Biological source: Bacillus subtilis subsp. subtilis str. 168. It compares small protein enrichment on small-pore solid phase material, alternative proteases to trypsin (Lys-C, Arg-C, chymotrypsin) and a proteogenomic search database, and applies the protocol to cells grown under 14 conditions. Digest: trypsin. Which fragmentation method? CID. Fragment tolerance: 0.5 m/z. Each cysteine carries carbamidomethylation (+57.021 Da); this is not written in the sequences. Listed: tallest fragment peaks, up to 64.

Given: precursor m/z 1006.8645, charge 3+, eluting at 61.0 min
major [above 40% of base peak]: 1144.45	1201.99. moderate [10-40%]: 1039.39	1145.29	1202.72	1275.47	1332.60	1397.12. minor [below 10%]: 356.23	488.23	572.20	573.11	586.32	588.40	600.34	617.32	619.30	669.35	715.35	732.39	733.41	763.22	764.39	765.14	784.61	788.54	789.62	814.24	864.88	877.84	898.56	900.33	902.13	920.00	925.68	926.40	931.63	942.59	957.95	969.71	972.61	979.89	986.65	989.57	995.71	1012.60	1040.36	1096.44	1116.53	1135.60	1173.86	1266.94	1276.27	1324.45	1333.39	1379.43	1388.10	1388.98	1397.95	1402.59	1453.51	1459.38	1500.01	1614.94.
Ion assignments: 617.32 is b5+; 732.39 is b6+; 733.41 is b6+ isotope; 763.22 is y21+++; 764.39 is y14++; 788.54 is y8+; 789.62 is y8+ isotope; 814.24 is y15++; 864.88 is y16++; 900.33 is y17++; 957.95 is y18++; 1039.39 is y19++; 1116.53 is b19++; 1144.45 is y11+ or y21++; 1201.99 is y22++; 1202.72 is b10-H2O+; 1275.47 is y23++; 1332.60 is y24++; 1397.12 is y25++
Shortlist:
1. ILENFDPIYDATVVQRLQDAEAVTIGK | 0.99
Modified residues: none | Error: +0.2 ppm | Bond coverage: 12 of 26 | Protein match: Glutamyl-tRNA(Gln) amidotransferase subunit A (gatA, O06491) | Residues: 95-121